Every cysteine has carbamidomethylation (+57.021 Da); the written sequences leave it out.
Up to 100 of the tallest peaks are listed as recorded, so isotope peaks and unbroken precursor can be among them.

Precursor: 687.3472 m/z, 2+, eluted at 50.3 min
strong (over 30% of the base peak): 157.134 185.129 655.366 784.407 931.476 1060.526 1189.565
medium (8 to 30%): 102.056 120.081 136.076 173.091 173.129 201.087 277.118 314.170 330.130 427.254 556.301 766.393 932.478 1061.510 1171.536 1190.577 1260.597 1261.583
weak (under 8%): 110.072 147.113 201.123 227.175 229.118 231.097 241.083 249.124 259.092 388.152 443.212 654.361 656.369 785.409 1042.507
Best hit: IAEEFEVELER[Label:13C(6)15N(4)]
Confidence in the match: 0.99
Other possibilities: nothing close
Formula: C54[13C]6H94N10[15N]4O22
Calculated mass: 1372.6750 Da
Precursor error: +3.5 ppm
Share of listed intensity explained: 88%
Cleavages seen: 10 of 10
Protein: Pyruvate carboxylase, mitochondrial (PC, P11498)
Neutral mass: 1372.680 Da
Fragment ions:
- b2, 185.129
- y7, 931.476
- a2, 157.134
- b10, 1189.565
- y6, 784.407
- b9, 1060.526
- y5, 655.366
- y10, 1260.597
- b10 iso1, 1190.577
- b3, 314.170
- Imm-F, 120.081
- y4, 556.301
- int(AE), 201.087
- y7 iso1, 932.478
- Imm-E, 102.056
- y3, 427.254
- int(EF), 277.118
- int(AEE), 330.130
- y6-H2O, 766.393
- int(AE-CO), 173.091
- int(EV-CO), 201.123
- int(EE), 259.092
- b4, 443.212
- y5 iso1, 656.369
- y6 iso1, 785.409
- int(EV), 229.118
- int(EE-CO), 231.097
- int(EE-H2O), 241.083
- b9-H2O, 1042.507
- int(EF-CO), 249.124

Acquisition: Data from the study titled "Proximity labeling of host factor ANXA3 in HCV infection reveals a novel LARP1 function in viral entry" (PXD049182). Conditions of this sample: organism: Homo sapiens; hepatitis C virus; strain: Huh7.5; material: cell lysate streptavidin pull-down; extract: biotinylated proteins, streptavidin enrichment, in-gel trypsin digest. The protease here was trypsin. Mass spectrometer Q Exactive, fragmentation HCD.